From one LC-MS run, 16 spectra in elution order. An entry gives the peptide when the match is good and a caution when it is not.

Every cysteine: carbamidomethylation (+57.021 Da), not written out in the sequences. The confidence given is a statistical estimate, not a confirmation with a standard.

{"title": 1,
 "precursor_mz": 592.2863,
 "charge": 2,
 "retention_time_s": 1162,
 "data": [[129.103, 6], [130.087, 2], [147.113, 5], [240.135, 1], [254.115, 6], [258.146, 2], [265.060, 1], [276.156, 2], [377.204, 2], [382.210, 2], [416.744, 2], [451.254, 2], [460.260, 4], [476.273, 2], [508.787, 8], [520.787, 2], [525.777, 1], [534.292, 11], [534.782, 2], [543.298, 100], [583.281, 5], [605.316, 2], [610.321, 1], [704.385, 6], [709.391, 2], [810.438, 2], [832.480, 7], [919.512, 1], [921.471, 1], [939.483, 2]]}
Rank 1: S(+79.97)PSKVEVTEK
Chance of being right: 0.99
Chemical formula: C47H83N12O21P; Explained intensity: 91%; Protein's organism: Homo sapiens
Annotated peaks:
147.113,y1
276.156,y2
377.204,y3
476.273,y4
605.316,y5
704.385,y6
832.480,y7
416.744,y7²⁺
919.512,y8
460.260,y8²⁺
508.787,y9²⁺
265.060,b2
129.103,y1-H2O
130.087,y1-NH3
258.146,y2-H2O
451.254,y8-H2O²⁺
254.115,b3-H3PO4
382.210,b4-H3PO4
610.321,b6-H3PO4
709.391,b7-H3PO4
810.438,b8-H3PO4
939.483,b9-H3PO4
543.298,precursor-H3PO4²⁺
583.281,precursor-H2O²⁺

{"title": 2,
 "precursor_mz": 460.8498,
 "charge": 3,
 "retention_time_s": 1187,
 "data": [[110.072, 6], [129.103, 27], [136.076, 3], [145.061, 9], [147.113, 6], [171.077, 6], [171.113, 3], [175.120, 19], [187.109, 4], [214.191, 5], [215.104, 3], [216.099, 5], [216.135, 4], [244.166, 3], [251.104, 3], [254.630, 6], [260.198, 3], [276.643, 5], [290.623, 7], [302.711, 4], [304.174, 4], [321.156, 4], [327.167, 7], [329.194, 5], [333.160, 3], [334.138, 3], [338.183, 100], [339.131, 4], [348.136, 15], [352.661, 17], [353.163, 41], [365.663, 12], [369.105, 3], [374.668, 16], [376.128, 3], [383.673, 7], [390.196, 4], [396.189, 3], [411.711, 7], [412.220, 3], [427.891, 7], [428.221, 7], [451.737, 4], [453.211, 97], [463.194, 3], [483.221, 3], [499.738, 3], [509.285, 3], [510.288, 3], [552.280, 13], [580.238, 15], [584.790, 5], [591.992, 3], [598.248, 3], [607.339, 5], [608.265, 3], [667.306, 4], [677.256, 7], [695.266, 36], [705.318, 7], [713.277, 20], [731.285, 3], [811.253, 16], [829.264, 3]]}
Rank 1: ESKSS(+79.97)DDVDYR
Chance of being right: 0.40
Other candidates: ESKS(+79.97)SDDVDYR, 0.35; ES(+79.97)KSSDDVDYR, 0.25
Positional isomers that this scan does not fully resolve.
Protein's organism: Homo sapiens
Annotated peaks under the best match:
175.120,y1
338.183,y2
453.211,y3
552.280,y4
276.643,y4²⁺
667.306,y5
829.264,b7
321.156,y2-NH3
327.167,b3-H2O
731.285,b7-H3PO4
811.253,b7-H2O
187.109,internal-DV-CO
215.104,internal-DV
216.135,internal-SK
136.076,imm. Y

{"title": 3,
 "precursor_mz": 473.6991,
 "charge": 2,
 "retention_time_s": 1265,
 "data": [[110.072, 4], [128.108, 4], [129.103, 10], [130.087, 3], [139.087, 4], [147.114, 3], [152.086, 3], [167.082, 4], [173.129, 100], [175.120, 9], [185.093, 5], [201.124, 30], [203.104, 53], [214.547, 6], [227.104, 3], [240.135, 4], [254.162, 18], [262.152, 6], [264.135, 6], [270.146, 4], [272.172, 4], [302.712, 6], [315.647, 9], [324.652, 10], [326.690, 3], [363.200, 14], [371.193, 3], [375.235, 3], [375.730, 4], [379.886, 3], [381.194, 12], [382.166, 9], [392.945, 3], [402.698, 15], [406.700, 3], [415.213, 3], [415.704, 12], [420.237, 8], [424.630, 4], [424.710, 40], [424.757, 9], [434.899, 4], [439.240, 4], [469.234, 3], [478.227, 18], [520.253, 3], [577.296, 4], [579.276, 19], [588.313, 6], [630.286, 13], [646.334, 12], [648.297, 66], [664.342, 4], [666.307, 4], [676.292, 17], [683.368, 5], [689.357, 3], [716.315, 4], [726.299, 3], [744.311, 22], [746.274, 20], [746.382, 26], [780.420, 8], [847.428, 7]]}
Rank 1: SLS(+79.97)TDTSR
Chance of being right: 0.99
Chemical formula: C33H60N11O19P; Explained intensity: 48%; Protein's organism: Homo sapiens
Annotated peaks:
175.120,y1
262.152,y2
363.200,y3
478.227,y4
579.276,y5
746.274,y6
201.124,b2
648.297,y6-H3PO4
324.652,y6-H3PO4²⁺
381.194,y7-H3PO4²⁺
270.146,b3-H3PO4
371.193,b4-H3PO4
173.129,a2
424.710,precursor-H3PO4²⁺

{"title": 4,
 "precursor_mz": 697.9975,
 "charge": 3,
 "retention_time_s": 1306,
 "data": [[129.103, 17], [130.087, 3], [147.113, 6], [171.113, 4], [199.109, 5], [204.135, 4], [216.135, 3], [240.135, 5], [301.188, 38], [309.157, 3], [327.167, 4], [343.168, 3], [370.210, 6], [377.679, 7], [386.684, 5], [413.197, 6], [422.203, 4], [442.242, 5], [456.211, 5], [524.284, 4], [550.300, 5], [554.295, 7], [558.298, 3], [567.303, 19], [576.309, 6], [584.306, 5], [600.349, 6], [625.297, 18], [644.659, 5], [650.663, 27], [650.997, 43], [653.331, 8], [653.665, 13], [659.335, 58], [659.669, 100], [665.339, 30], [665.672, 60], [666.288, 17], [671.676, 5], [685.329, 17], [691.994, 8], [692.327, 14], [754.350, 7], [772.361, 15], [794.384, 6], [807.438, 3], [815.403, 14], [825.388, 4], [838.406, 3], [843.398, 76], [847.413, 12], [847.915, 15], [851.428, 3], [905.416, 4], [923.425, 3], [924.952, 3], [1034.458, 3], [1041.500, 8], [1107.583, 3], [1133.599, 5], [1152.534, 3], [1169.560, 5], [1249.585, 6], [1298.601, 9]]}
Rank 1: RVGEQDSAPTQEKPTS(+79.97)PGK
Chance of being right: 0.95
Chemical formula: C83H139N26O35P; Explained intensity: 60%; Protein's organism: Homo sapiens
Annotated peaks:
147.113,y1
204.135,y2
301.188,y3
666.288,y6
794.384,y7
923.425,y8
1152.534,y10
1249.585,y11
625.297,y11²⁺
442.242,b4
685.329,b6
343.168,b6²⁺
772.361,b7
386.684,b7²⁺
843.398,b8
422.203,b8²⁺
1041.500,b10
1169.560,b11
1298.601,b12
129.103,y1-H2O
130.087,y1-NH3
370.210,y4-H3PO4
905.416,y8-H2O
1034.458,y9-NH3
576.309,y11-H3PO4²⁺
754.350,b7-H2O
377.679,b7-H2O²⁺
825.388,b8-H2O
413.197,b8-H2O²⁺
847.413,b16-H3PO4²⁺
815.403,a8
665.339,precursor-H3PO4³⁺
691.994,precursor-H2O³⁺
692.327,precursor-NH3³⁺
171.113,internal-PT-CO
199.109,internal-PT
309.157,internal-PTQ-H2O
327.167,internal-PTQ
456.211,internal-PTQE
584.306,internal-PTQEK
665.672,precursor-H3PO4³⁺+i
847.915,b16-H3PO4²⁺+i

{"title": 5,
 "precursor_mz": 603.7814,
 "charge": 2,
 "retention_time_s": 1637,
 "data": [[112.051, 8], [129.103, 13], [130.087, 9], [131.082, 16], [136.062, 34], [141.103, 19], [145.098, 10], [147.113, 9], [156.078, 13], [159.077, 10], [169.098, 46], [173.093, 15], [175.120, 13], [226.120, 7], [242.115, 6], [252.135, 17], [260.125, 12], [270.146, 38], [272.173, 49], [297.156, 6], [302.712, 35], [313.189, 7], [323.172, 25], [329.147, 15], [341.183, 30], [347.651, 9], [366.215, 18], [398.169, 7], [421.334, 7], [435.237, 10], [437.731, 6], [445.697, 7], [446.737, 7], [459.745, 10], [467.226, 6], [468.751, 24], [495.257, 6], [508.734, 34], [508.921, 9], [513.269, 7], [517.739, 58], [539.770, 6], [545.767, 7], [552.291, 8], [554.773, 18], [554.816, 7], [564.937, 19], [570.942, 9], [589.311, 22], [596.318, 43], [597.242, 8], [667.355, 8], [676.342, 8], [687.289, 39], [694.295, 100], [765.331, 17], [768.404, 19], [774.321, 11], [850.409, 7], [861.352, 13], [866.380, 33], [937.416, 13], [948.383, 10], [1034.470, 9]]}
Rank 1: ATPATAPGT(+79.97)SPR
Chance of being right: 0.70
Other candidates: ATPATAPGTS(+79.97)PR, 0.30
Positional isomers that this scan does not fully resolve.
Protein's organism: Homo sapiens
Annotated peaks under the best match:
175.120,y1
272.173,y2
597.242,y5
694.295,y6
347.651,y6²⁺
765.331,y7
866.380,y8
937.416,y9
1034.470,y10
517.739,y10²⁺
173.093,b2
270.146,b3
341.183,b4
513.269,b6
596.318,y6-H3PO4
667.355,y7-H3PO4
768.404,y8-H3PO4
468.751,y10-H3PO4²⁺
508.734,y10-H2O²⁺
252.135,b3-H2O
323.172,b4-H2O
495.257,b6-H2O
145.098,a2
313.189,a4
141.103,internal-PA-CO
169.098,internal-PA
226.120,internal-APG

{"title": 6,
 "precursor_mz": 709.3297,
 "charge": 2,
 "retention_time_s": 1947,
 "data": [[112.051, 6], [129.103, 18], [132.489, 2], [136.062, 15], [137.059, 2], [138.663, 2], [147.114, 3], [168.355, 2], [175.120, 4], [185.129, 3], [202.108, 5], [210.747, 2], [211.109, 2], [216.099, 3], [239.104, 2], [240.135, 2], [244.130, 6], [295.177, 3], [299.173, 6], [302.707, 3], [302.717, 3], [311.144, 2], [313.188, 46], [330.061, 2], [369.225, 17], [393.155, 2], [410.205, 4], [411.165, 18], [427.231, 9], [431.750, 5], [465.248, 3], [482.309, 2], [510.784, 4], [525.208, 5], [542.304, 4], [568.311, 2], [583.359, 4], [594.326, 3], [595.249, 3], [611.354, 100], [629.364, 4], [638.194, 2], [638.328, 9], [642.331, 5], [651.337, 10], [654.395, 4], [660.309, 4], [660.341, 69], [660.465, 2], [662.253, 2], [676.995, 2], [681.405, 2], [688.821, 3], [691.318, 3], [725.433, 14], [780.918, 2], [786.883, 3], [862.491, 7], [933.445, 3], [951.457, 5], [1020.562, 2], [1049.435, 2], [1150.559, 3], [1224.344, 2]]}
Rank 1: S(+79.97)TESAHAATLPPR
Chance of being right: 0.90
Other candidates: ST(+79.97)ESAHAATLPPR, 0.05
Positional isomers that this scan does not fully resolve.
Chemical formula: C56H93N18O23P; Explained intensity: 30%; Protein's organism: Homo sapiens
Annotated peaks under the best match:
175.120,y1
369.225,y3
482.309,y4
583.359,y5
654.395,y6
725.433,y7
862.491,y8
431.750,y8²⁺
1020.562,y10
510.784,y10²⁺
1049.435,b10
595.249,b6-H3PO4
951.457,b10-H3PO4
660.341,precursor-H3PO4²⁺
244.130,internal-AAT

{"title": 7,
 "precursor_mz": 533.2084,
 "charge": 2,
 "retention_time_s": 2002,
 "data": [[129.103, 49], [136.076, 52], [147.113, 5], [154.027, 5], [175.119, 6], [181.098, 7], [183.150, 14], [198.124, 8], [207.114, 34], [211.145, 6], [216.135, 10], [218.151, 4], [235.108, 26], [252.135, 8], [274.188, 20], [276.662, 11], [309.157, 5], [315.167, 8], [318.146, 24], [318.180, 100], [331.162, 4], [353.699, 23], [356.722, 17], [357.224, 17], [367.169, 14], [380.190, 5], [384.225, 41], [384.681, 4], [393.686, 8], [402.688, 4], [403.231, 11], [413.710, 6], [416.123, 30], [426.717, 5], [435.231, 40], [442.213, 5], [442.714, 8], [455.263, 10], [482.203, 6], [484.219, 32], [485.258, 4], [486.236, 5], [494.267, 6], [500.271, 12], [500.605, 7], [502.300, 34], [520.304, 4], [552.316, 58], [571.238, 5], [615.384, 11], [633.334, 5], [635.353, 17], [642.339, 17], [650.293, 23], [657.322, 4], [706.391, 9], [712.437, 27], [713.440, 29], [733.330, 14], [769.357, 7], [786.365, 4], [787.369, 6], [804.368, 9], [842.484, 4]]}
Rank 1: YAT(+79.97)PAPS(+79.97)AK
Chance of being right: 0.99
Chemical formula: C41H66N10O19P2; Explained intensity: 45%; Protein's organism: Homo sapiens
Annotated peaks:
147.113,y1
218.151,y2
482.203,y4
650.293,y6
235.108,b2
416.123,b3
129.103,y1-H2O
384.225,y4-H3PO4
455.263,y5-H3PO4
552.316,y6-H3PO4
276.662,y6-H3PO4²⁺
733.330,y7-H3PO4
367.169,y7-H3PO4²⁺
804.368,y8-H3PO4
402.688,y8-H3PO4²⁺
318.146,b3-H3PO4
486.236,b5-H3PO4
207.114,a2
484.219,precursor-H3PO4²⁺
136.076,imm. Y

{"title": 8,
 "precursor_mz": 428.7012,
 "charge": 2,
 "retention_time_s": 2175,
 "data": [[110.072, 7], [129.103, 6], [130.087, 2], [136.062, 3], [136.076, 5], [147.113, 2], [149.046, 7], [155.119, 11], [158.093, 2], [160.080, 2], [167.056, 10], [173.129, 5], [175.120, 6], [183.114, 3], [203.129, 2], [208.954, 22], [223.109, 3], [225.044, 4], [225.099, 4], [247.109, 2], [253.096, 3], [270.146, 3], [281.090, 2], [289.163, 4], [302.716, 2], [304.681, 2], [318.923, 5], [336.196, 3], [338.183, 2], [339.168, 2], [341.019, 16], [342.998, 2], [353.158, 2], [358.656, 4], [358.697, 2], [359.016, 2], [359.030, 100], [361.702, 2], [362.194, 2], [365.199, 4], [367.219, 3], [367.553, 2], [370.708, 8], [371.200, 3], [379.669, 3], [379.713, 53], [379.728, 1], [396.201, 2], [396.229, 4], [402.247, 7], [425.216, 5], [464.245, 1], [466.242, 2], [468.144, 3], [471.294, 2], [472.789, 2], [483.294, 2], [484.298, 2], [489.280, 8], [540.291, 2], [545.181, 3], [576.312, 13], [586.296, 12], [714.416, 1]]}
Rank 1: S(+79.97)LSSLNR
Chance of being right: 0.99
Chemical formula: C31H58N11O15P; Explained intensity: 25%
Annotated peaks:
175.120,y1
289.163,y2
402.247,y3
489.280,y4
576.312,y5
281.090,b2
158.093,y1-NH3
336.196,y6-H2O²⁺
183.114,b2-H3PO4
270.146,b3-H3PO4
253.096,a2
379.713,precursor-H3PO4²⁺

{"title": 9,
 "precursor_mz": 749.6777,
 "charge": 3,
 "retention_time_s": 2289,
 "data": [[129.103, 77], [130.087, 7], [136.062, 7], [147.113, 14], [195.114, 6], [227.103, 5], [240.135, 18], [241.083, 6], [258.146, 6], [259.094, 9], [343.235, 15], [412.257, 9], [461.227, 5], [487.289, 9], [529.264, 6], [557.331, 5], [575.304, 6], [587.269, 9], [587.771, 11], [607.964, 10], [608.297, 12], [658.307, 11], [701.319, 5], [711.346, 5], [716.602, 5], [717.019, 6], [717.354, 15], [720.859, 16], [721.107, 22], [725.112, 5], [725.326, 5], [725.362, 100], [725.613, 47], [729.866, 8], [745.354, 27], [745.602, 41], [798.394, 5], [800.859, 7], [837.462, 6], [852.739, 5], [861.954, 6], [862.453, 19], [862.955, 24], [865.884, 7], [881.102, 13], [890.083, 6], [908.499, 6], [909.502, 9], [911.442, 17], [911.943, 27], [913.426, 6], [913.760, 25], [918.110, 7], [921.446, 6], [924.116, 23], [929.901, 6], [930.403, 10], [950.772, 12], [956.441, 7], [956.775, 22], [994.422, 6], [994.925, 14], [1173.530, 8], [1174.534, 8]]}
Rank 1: KTEVVMNSQQT(+79.97)PVGT(+79.97)PKDK
Chance of being right: 0.80
Other candidates: KTEVVMNS(+79.97)QQTPVGT(+79.97)PKDK, 0.05
Positional isomers that this scan does not fully resolve.
Protein's organism: Homo sapiens
Annotated peaks under the best match:
147.113,y1
487.289,y4
725.326,y6
921.446,y8
461.227,y8²⁺
557.331,b5
129.103,y1-H2O
130.087,y1-NH3
717.019,precursor-H3PO4³⁺

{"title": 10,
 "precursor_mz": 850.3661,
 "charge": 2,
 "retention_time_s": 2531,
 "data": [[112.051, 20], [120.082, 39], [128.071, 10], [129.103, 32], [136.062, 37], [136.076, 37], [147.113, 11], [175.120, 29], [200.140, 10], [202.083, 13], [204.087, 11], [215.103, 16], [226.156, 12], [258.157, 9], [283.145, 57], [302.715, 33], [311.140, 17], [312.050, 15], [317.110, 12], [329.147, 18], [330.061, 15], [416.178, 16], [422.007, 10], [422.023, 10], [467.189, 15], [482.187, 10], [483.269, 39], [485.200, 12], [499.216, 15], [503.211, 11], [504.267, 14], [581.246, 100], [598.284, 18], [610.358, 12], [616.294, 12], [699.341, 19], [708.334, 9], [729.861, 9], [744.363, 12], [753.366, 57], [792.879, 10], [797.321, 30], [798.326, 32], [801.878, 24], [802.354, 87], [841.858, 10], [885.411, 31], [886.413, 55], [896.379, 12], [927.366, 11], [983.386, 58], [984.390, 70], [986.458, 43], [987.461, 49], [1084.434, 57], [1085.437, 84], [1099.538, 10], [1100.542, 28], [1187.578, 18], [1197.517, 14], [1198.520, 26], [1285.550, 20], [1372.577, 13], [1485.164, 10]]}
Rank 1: VDNSSLTGESEPQT(+79.97)R
Chance of being right: 0.99
Chemical formula: C64H107N20O32P; Explained intensity: 41%
Annotated peaks:
175.120,y1
581.246,y4
797.321,y6
983.386,y8
1084.434,y9
1197.517,y10
215.103,b2
329.147,b3
416.178,b4
503.211,b5
616.294,b6
258.157,y2-H3PO4
483.269,y4-H3PO4
986.458,y9-H3PO4
1099.538,y10-H3PO4
311.140,b3-H2O
485.200,b5-H2O
598.284,b6-H2O
1198.520,b12-H2O
841.858,precursor-NH3²⁺
317.110,internal-DNS
984.390,y8+i
987.461,y9-H3PO4+i

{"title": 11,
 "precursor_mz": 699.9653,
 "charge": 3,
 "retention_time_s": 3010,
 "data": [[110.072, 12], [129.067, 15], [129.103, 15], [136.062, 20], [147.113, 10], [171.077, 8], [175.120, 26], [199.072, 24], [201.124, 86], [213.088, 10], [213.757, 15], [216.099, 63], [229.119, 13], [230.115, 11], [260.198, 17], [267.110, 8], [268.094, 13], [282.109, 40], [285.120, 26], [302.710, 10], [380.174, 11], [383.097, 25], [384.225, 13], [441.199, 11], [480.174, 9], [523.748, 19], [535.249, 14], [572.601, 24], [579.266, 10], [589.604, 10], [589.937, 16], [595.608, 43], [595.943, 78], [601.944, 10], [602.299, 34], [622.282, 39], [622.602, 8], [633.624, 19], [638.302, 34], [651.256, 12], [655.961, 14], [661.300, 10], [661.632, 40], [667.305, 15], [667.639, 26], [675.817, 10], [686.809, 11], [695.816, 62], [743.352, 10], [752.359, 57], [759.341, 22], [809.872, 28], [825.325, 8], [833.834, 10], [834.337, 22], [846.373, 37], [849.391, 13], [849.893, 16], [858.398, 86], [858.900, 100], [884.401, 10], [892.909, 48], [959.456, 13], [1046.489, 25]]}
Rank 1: TNS(+79.97)PDLDTQSLSHSSGTDR
Chance of being right: 0.99
Chemical formula: C79H129N26O39P; Explained intensity: 65%; Protein's organism: Homo sapiens
Annotated peaks:
175.120,y1
535.249,y5
622.282,y6
759.341,y7
380.174,y7²⁺
846.373,y8
959.456,y9
1046.489,y10
523.748,y10²⁺
638.302,y12²⁺
695.816,y13²⁺
752.359,y14²⁺
809.872,y15²⁺
858.398,y16²⁺
572.601,y16³⁺
216.099,b2
383.097,b3
579.266,y11-NH3²⁺
686.809,y13-H2O²⁺
743.352,y14-H2O²⁺
849.391,y16-H2O²⁺
849.893,y16-NH3²⁺
892.909,y17-H3PO4²⁺
199.072,b2-NH3
285.120,b3-H3PO4
667.305,precursor-H3PO4³⁺
201.124,internal-SL
213.088,internal-PD
229.119,internal-DL
230.115,internal-TQ
441.199,internal-PDLD
110.072,imm. H
667.639,precursor-H3PO4³⁺+i
858.900,y16²⁺+i

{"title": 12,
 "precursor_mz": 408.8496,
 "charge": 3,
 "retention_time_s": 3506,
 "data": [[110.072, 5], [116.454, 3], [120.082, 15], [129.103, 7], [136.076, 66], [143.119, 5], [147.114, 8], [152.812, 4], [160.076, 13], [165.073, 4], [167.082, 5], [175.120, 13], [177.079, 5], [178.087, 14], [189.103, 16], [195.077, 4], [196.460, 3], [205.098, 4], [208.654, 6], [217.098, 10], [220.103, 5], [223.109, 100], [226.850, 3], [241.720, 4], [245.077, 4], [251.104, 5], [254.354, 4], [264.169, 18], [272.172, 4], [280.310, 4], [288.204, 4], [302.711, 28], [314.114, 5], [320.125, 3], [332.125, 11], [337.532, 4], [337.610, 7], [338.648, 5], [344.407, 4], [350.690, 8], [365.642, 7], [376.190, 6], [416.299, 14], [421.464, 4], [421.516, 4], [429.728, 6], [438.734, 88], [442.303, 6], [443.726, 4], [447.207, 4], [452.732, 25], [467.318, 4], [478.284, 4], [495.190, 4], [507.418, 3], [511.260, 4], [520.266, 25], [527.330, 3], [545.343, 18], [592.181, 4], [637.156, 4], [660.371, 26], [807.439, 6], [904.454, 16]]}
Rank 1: SYS(+79.97)FDEIRK
Chance of being right: 0.99
Chemical formula: C51H78N13O20P; Explained intensity: 57%; Protein's organism: Homo sapiens
Annotated peaks:
147.114,y1
416.299,y3
208.654,y3²⁺
545.343,y4
660.371,y5
807.439,y6
251.104,b2
129.103,y1-H2O
527.330,y4-H2O
264.169,y4-H2O²⁺
438.734,y7-H3PO4²⁺
520.266,y8-H3PO4²⁺
320.125,b3-H3PO4
223.109,a2
376.190,precursor-H3PO4³⁺
245.077,internal-DE
120.082,imm. F
136.076,imm. Y

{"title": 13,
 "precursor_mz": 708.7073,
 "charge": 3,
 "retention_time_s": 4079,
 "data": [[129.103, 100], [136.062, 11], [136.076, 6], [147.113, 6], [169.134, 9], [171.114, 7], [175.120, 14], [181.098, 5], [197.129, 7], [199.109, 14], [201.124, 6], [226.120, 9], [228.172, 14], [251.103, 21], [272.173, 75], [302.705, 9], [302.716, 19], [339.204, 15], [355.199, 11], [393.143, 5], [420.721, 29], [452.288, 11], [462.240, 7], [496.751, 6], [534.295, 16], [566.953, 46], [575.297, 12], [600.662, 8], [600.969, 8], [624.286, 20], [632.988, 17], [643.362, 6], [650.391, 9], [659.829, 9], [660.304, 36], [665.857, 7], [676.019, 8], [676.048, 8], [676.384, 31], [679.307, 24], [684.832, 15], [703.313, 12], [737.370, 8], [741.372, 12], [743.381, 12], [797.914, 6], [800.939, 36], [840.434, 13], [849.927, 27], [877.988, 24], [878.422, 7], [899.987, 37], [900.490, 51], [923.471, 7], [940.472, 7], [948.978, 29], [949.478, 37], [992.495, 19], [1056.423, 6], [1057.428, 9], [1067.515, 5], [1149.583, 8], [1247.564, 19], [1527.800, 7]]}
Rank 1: VKPTPQLLPPTERPMS(+79.97)PR
Chance of being right: 0.85
Chemical formula: C91H155N26O28PS; Explained intensity: 44%; Protein's organism: Homo sapiens
Annotated peaks:
175.120,y1
272.173,y2
1247.564,y10
624.286,y10²⁺
737.370,y12²⁺
849.927,y14²⁺
948.978,y16²⁺
632.988,y16³⁺
228.172,b2
1149.583,y10-H3PO4
575.297,y10-H3PO4²⁺
800.939,y14-H3PO4²⁺
899.987,y16-H3PO4²⁺
940.472,y16-NH3²⁺
877.988,b16-H3PO4²⁺
676.048,precursor-H3PO4³⁺
339.204,internal-PQL
452.288,internal-PQLL
650.391,internal-PTPQLL
900.490,y16-H3PO4²⁺+i
949.478,y16²⁺+i

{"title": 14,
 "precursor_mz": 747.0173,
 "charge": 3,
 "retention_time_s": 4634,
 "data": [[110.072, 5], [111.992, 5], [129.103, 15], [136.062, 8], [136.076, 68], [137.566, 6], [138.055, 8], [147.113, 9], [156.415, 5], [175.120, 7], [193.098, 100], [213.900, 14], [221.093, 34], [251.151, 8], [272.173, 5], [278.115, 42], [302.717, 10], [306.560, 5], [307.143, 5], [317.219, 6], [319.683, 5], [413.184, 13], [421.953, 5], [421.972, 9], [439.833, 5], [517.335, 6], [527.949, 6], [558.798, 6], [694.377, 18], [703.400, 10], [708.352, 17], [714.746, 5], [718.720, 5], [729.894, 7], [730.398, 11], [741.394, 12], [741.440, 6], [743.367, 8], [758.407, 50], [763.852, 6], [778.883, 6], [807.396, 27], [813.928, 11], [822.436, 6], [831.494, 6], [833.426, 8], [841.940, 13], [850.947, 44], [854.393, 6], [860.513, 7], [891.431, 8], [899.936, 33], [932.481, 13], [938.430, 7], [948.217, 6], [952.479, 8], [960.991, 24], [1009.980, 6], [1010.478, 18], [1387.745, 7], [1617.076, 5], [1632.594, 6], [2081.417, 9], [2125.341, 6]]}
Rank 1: GYGYGQGAGTLS(+79.97)TDKGESLGIK
Chance of being right: 0.70
Other candidates: GYGYGQGAGTLST(+79.97)DKGESLGIK, 0.25
Positional isomers that this scan does not fully resolve.
Protein's organism: Homo sapiens
Annotated peaks under the best match:
147.113,y1
317.219,y3
517.335,y5
703.400,y7
831.494,y8
743.367,y14²⁺
778.883,y15²⁺
807.396,y16²⁺
899.936,y18²⁺
1009.980,y20²⁺
221.093,b2
278.115,b3
129.103,y1-H2O
558.798,y11-H3PO4²⁺
1387.745,y14-H3PO4
694.377,y14-H3PO4²⁺
729.894,y15-H3PO4²⁺
758.407,y16-H3PO4²⁺
822.436,y17-H3PO4²⁺
850.947,y18-H3PO4²⁺
932.481,y19-H3PO4²⁺
960.991,y20-H3PO4²⁺
193.098,a2
136.076,imm. Y
730.398,y15-H3PO4²⁺+i

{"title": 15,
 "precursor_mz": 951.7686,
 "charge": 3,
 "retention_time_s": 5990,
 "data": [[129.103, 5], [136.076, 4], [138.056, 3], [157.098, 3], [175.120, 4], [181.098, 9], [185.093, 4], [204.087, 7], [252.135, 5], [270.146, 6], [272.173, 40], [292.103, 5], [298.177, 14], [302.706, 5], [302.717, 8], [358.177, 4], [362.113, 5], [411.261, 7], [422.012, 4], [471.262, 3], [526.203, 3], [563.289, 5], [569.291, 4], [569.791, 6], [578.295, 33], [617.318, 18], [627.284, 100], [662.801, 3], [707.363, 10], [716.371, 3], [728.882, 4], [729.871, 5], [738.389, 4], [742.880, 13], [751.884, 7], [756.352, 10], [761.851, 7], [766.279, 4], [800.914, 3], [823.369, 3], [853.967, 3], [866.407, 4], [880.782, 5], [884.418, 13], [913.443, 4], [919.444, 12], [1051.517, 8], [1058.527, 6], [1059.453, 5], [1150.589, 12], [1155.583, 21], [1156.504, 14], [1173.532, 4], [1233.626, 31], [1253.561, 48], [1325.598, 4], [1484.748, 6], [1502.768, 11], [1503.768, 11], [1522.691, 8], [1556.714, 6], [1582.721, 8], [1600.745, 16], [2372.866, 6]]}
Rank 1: SPLLSASHSGNVT(+79.97)PTAPPYLQESS(+79.97)PR
Chance of being right: 0.85
Other candidates: SPLLSASHSGNVT(+79.97)PTAPPYLQES(+79.97)SPR, 0.10
Positional isomers that this scan does not fully resolve.
Chemical formula: C117H187N33O46P2; Explained intensity: 74%; Protein's organism: Homo sapiens
Annotated peaks under the best match:
175.120,y1
272.173,y2
526.203,y4
1059.453,y8
1156.504,y9
1253.561,y10
627.284,y10²⁺
662.801,y11²⁺
1522.691,y13
761.851,y13²⁺
185.093,b2
298.177,b3
411.261,b4
1051.517,b11
1150.589,b12
1600.745,b16
766.279,y6-NH3
1058.527,y9-H3PO4
1155.583,y10-H3PO4
578.295,y10-H3PO4²⁺
1233.626,b13-H3PO4
617.318,b13-H3PO4²⁺
716.371,b15-H3PO4²⁺
756.352,b15-H2O²⁺
1502.768,b16-H3PO4
1582.721,b16-H2O
751.884,b16-H3PO4²⁺
157.098,a2
252.135,internal-PTA-H2O
270.146,internal-PTA
358.177,internal-PPY
471.262,internal-PPYL
136.076,imm. Y
1503.768,b16-H3PO4+i

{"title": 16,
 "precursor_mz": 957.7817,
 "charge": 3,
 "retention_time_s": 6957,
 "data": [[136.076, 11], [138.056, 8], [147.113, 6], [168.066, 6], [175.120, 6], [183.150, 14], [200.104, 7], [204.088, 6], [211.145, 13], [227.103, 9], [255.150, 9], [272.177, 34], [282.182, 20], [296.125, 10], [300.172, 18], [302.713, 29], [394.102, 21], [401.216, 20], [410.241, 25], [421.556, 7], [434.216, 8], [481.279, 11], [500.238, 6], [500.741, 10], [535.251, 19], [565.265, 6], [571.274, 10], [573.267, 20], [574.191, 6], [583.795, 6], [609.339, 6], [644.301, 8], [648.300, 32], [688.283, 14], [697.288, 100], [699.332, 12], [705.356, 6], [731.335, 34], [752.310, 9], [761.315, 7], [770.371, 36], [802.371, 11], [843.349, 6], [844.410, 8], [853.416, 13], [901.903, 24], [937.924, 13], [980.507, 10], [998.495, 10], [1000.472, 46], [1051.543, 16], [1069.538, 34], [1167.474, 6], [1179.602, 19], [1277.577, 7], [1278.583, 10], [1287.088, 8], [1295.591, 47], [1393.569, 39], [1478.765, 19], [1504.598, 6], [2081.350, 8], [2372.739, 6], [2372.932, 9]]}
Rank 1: WIPLSSDAQAPLAQPES(+79.97)PTASAGDEPR
Chance of being right: 0.99
Chemical formula: C121H188N33O46P; Explained intensity: 69%; Protein's organism: Homo sapiens
Annotated peaks:
175.120,y1
272.177,y2
401.216,y3
573.267,y5
644.301,y6
731.335,y7
802.371,y8
1000.472,y10
500.741,y10²⁺
1167.474,y11
1393.569,y13
697.288,y13²⁺
761.315,y14²⁺
901.903,y17²⁺
300.172,b2
998.495,b9
1069.538,b10
1478.765,b14
535.251,y11-H3PO4²⁺
1295.591,y13-H3PO4
648.300,y13-H3PO4²⁺
688.283,y13-H2O²⁺
1504.598,y14-NH3
752.310,y14-H2O²⁺
1277.577,y25-H2O²⁺
183.150,internal-IP-CO
200.104,internal-AQ
211.145,internal-IP
227.103,internal-PE
282.182,internal-APL
394.102,internal-PES(+79.97)
410.241,internal-QAPL
500.238,internal-PLSSD
571.274,internal-PLSSDA

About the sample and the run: Organism(s): Homo sapiens. Recorded for this sample: material: brain tissue, perirhinal cortex; clinical group: Alzheimer's disease (Braak stage III-IV); extract: Fe(III)-IMAC phosphopeptide enrichment. Protein digestion was performed with trypsin. The mass spectrometer used was Q Exactive HF, with HCD as the fragmentation method.